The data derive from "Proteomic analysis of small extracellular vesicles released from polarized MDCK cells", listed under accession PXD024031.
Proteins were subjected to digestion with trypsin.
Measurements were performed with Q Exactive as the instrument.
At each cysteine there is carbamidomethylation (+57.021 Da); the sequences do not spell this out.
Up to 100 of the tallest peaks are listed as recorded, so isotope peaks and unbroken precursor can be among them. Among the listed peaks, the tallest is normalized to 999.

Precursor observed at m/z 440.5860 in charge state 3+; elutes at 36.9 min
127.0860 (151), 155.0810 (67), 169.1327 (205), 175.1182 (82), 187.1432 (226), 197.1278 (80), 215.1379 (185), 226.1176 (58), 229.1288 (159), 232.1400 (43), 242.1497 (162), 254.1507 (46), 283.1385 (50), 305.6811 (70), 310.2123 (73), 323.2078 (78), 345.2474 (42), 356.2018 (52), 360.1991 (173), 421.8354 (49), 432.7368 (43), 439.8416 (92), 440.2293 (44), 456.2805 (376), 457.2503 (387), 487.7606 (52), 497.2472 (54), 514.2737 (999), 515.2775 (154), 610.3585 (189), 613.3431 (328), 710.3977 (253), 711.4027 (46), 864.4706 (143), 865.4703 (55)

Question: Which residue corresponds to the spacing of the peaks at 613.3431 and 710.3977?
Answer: The residue mass of proline (P) is 97.0528, which matches the gap of 97.0546.

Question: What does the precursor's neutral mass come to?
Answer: 1318.736 Da, calculated as (m/z − 1.00728) × 3.

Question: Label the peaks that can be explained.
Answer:
| m/z | ion |
|---|---|
| 175.1182 | y1 +R |
| 232.1400 | y2 +G |
| 360.1991 | y3 +Q |
| 457.2503 | y4 +P |
| 229.1288 | y4++ |
| 514.2737 | y5 +G |
| 613.3431 | y6 +V |
| 710.3977 | y7 +P |
| 864.4706 | y9 +PG |
| 432.7368 | y9++ |
| 215.1379 | b2 +IT |
| 456.2805 | b4 +IQ |
| 610.3585 | b6 +PG |
| 497.2472 | y5-NH3 |
| 197.1278 | b2-H2O |
| 310.2123 | b3-H2O |
| 187.1432 | a2 |
| 127.0860 | int. PG-CO |
| 155.0810 | int. PG |
| 226.1176 | int. QP |
| 242.1497 | int. IQ |
| 254.1507 | int. GPV |
| 283.1385 | int. QPG |
| 515.2775 | y5 isotope |
| 711.4027 | y7 isotope |
| 865.4703 | y9 isotope |

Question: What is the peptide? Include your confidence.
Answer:
- ITIQPGPVGPQGR (99%)

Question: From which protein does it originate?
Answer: Collagen type IV alpha 2 chain (COL4A2, A0A8I3PJI8), residues 1753 to 1765 (other genes whose proteins hold it: 4).

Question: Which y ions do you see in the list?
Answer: y1, y2, y3, y4, y5, y6, y7 and y9.

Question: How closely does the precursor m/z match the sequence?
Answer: Expected m/z 440.5859; deviation +0.3 ppm.

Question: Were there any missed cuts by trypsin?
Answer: There are none.